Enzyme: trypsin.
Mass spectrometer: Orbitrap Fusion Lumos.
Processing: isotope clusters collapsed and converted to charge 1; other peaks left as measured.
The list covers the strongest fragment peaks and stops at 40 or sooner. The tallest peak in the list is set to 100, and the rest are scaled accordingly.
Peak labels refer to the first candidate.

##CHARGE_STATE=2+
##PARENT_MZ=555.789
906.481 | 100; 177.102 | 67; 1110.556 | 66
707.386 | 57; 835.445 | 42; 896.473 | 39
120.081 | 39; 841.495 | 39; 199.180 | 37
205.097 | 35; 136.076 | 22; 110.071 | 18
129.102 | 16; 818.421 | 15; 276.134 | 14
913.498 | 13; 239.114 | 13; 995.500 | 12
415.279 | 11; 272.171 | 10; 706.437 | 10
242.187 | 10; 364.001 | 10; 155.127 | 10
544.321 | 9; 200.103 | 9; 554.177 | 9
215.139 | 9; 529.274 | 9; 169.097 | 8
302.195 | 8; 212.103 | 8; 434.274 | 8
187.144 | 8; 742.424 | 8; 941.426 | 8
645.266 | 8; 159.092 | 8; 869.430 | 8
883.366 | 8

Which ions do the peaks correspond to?
y1: 155.127
y2: 302.195
y3: 415.279
y4: 544.321
y5: 707.386
y6: 835.445
y7: 906.481
b2: 205.097
b3: 276.134
y6-NH3: 818.421
a2: 177.102
int(AQ): 200.103
imm. F: 120.081
imm. Y: 136.076

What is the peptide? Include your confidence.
{"GFAQYELFK[Label:13C(6)15N(2)]": "confident, 99%"}

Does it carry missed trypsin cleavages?
No missed sites.

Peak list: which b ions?
b2 and b3.

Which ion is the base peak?
It is y7 at m/z 906.481: the last 7 residues (AQYELFK), charge 1+.